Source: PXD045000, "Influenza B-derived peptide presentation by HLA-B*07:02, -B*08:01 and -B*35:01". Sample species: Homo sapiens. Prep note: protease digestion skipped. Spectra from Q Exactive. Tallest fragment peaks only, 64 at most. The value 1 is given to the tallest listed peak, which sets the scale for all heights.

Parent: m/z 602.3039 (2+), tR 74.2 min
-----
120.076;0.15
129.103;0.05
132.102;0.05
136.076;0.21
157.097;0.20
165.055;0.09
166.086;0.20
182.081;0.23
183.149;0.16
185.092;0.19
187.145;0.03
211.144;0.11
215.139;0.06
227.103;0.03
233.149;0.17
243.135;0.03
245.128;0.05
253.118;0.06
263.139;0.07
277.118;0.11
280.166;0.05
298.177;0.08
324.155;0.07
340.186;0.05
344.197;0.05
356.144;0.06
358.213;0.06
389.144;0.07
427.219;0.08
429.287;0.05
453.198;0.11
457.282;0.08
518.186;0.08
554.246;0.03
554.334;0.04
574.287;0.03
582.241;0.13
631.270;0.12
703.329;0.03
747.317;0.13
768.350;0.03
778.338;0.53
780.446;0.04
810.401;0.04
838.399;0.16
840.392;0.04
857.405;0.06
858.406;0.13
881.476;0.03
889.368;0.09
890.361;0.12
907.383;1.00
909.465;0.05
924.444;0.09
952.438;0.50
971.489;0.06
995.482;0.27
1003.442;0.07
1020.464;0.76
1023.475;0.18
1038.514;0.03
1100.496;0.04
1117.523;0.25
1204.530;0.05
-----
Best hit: LPFVPPEEEF
Confidence in the match: 0.90
Not ruled out: -
Chemical formula: C59H82N10O17 | Error: +6.1 ppm | Explained intensity: 13% | Bonds covered: 6 of 9 | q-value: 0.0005 | Protein match: Integrin beta-1-binding protein 1 (ITGB1BP1, O14713) | Residues: 101-110 | Stretches of unproven order: L1-P2, P6-E8
Ions assigned: y1 +F 166.086 | y6 747.317 | b2 +LP 211.144 | b3 +F 358.213 | b4 +V 457.282 | b5 +P 554.334 | b8 +PEE 909.465 | b9 +E 1038.514 | y2-H2O 277.118 | a2 183.149 | a4 429.287 | a8 881.476